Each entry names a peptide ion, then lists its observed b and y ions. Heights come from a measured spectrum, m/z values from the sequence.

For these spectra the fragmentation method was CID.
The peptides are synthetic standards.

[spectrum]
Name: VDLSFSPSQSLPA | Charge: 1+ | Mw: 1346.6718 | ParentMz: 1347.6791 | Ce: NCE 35
699.367	90 <y7>;
786.399	60 <y8>;
833.404	20 <b8>;
933.468	30 <y9>;
961.463	100 <b9>;
1020.500	30 <y10>;
1048.495	100 <b10>;
1133.584	60 <y11>;
1161.579	999 <b11>;
1258.631	20 <b12>

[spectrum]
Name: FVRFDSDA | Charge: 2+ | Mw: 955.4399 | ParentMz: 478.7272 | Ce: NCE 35
205.082	60 <y2>;
247.144	70 <b2>;
292.114	20 <y3>;
333.174	10 <b5(2+)>;
403.245	80 <b3>;
405.193	10 <y7(2+)>;
407.141	20 <y4>;
434.203	999 <b7(2+)>;
550.314	20 <b4>;
554.209	50 <y5>;
665.341	90 <b5>;
710.310	230 <y6>;
752.373	130 <b6>;
809.379	10 <y7>;
867.400	120 <b7>

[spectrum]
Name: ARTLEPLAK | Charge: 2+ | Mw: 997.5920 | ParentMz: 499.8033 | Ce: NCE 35
147.113	60 <y1>;
218.150	220 <y2>;
228.146	40 <b2>;
329.193	20 <b3>;
331.234	30 <y3>;
334.690	230 <b6(2+)>;
391.232	90 <b7(2+)>;
426.751	130 <b8(2+)>;
428.287	739 <y4>;
442.277	110 <b4>;
464.285	20 <y8(2+)>;
557.329	30 <y5>;
571.320	999 <b5>;
668.373	70 <b6>;
670.413	30 <y6>;
771.461	120 <y7>;
781.457	629 <b7>;
852.494	759 <b8>